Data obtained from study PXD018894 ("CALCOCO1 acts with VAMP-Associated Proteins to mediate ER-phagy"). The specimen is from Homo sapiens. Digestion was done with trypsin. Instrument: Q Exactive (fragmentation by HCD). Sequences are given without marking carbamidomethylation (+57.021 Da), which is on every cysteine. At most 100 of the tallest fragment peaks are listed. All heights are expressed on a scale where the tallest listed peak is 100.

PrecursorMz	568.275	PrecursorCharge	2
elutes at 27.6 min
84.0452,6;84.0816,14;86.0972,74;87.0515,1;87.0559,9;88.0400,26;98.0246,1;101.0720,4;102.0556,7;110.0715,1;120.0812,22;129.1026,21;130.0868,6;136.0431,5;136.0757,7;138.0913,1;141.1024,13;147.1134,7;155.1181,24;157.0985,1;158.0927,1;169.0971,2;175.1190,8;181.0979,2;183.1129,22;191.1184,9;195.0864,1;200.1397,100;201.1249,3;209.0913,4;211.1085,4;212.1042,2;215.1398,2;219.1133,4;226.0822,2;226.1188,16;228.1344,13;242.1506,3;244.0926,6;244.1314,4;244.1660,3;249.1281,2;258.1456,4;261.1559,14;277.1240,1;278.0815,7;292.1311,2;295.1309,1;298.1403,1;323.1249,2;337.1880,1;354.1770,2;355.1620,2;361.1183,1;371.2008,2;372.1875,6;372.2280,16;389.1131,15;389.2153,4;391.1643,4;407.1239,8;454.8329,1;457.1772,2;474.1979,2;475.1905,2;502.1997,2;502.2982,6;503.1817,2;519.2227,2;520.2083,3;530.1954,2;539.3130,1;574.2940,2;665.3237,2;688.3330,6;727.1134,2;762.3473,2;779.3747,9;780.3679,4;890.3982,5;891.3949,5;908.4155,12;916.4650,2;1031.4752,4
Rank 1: NIENM[Dioxidation]LQNK
How sure: good, 90%
Mods: dioxidation on M5 | Calculated monoisotopic mass: 1134.5339 Da | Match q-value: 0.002 | Order taken from the database: N1-I2
Fragment assignments: [(200.1397, "a2"), (86.0972, "imm L/I"), (129.1026, "y1-H2O"), (389.1131, "internal-ENM[Dioxidation]-H2O"), (84.0816, "imm K-NH3"), (261.1559, "y2"), (228.1344, "b2"), (908.4155, "y7"), (87.0559, "a1"), (779.3747, "y6"), (407.1239, "internal-ENM[Dioxidation]"), (102.0556, "imm E"), (278.0815, "internal-NM[Dioxidation]"), (147.1134, "y1"), (84.0452, "imm E-H2O"), (130.0868, "y1-NH3"), (244.0926, "internal-EN"), (372.1875, "y3-NH3"), (502.2982, "y4"), (891.3949, "y7-NH3"), (890.3982, "y7-H2O"), (244.1314, "y2-NH3"), (389.2153, "y3"), (101.0720, "imm Q"), (211.1085, "b2-NH3"), (391.1643, "internal-NM[Dioxidation]L"), (520.2083, "internal-IENM[Dioxidation]"), (242.1506, "internal-LQ"), (249.1281, "internal-M[Dioxidation]L-CO"), (665.3237, "y5"), (762.3473, "y6-NH3"), (226.0822, "internal-EN-H2O"), (519.2227, "internal-NM[Dioxidation]LQ"), (277.1240, "internal-M[Dioxidation]L")]